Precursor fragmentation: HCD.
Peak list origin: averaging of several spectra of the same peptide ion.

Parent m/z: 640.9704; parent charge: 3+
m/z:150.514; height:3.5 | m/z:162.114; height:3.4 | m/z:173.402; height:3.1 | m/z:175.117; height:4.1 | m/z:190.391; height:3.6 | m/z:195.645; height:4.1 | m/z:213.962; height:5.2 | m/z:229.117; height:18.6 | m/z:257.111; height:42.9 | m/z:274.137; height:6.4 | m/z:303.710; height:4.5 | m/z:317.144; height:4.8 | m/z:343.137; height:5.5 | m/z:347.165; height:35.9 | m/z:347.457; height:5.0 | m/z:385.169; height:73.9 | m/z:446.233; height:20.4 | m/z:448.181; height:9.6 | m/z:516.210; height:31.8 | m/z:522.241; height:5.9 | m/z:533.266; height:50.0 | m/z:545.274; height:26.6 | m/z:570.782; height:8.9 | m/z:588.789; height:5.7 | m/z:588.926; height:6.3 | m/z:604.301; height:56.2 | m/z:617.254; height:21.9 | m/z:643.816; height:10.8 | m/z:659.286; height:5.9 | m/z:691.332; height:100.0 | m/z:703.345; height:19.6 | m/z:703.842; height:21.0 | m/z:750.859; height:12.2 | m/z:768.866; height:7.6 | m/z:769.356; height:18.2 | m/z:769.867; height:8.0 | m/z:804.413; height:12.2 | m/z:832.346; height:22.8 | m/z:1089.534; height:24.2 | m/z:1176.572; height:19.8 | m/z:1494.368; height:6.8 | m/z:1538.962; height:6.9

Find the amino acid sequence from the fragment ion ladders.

At charge 3+, a precursor m/z of 640.9704 gives a neutral mass of 1919.889 Da.

y-ion ladder, read starting at the C-terminus, from H2O plus a proton (19.018):
y1 175.117: +156.099 = R
y3 347.165: +172.048 = possibly D + G
y4 446.233: +99.068 = V
y5 533.266: +87.033 = S
y6 604.301: +71.035 = A
y7 691.332: +87.031 = S
y8 804.413: +113.081 = L/I
y? 1089.534: +285.121 = residues not identified by this step
y? 1176.572: +87.038 = S
The last y ion falls 744.32 short of MH+, which corresponds to residues not identified by this step

b ions read from the N-terminal end; the starting point is a proton (1.007):
b2 257.111: +256.104 = perhaps Q + Q
b3 385.169: +128.058 = Q
b4 516.210: +131.041 = M
b5 617.254: +101.044 = T
b7 832.346: +215.092 = possibly N + T, or Q + S

Given the precursor mass, the b ion at 617.254 and the y ion at 1176.572 break bonds that are 128.08 apart: Q

Sequence with mass gaps: <gap 256.104>QMTQS<gap 285.121>LSASV<gap 172.048>R. L = Leu or Ile.

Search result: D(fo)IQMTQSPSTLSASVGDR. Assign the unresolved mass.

256.104 = D(fo)I (calculated 256.106)
285.121 = PST (calculated 285.132)
172.048 = GD (calculated 172.048)
The peptide's calculated mass is 1919.889 Da.

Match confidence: 99%
Peak annotations: 175.12 -> y1, 347.17 -> y3, 446.23 -> y4, 533.27 -> y5, 604.30 -> y6, 691.33 -> y7, 804.41 -> y8, 1089.53 -> y11, 545.27 -> y11 2+, 1176.57 -> y12, 588.79 -> y12 2+, 703.35 -> y14 2+, 768.87 -> y15 2+, 257.11 -> b2, 385.17 -> b3, 516.21 -> b4, 617.25 -> b5, 832.35 -> b7, 643.82 -> y13-H2O 2+, 229.12 -> a2, 317.14 -> int. TQS, 448.18 -> int. MTQS, 703.84 -> y14 2+ isotope